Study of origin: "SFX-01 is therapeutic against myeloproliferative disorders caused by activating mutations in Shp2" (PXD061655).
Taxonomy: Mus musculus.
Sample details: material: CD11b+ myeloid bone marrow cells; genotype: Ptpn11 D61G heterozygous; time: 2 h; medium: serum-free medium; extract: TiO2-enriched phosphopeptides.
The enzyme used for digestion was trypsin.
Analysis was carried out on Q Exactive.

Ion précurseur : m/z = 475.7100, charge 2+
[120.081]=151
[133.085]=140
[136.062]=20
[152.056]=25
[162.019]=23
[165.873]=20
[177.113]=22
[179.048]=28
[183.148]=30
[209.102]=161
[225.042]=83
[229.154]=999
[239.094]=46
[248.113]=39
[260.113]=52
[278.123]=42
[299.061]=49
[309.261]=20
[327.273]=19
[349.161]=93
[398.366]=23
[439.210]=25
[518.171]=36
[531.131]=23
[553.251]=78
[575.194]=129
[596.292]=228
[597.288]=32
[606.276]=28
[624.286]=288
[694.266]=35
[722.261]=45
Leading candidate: HAS[Phospho]AAGFPL (confident, 99%)
Modifications: phosphorylation on S3; Molecular formula: C40H60N11O14P; Theoretical neutral mass: 949.4059 Da; Cleavages seen: 4 of 8; Protein: Rho GTPase-activating protein 45 (Arhgap45, Q3TBD2); Observed mass: 949.405 Da; Termini: one end was not made by the enzyme; Order taken from the database: H1-A2, S3-A5, P8-L9
Ions assigned:
  229.154 y2
  624.286 b7-98
  209.102 b2
  120.081 imm F
  575.194 b6
  349.161 b4-98
  722.261 b7
  278.123 b3-98
  518.171 b5
  694.266 a7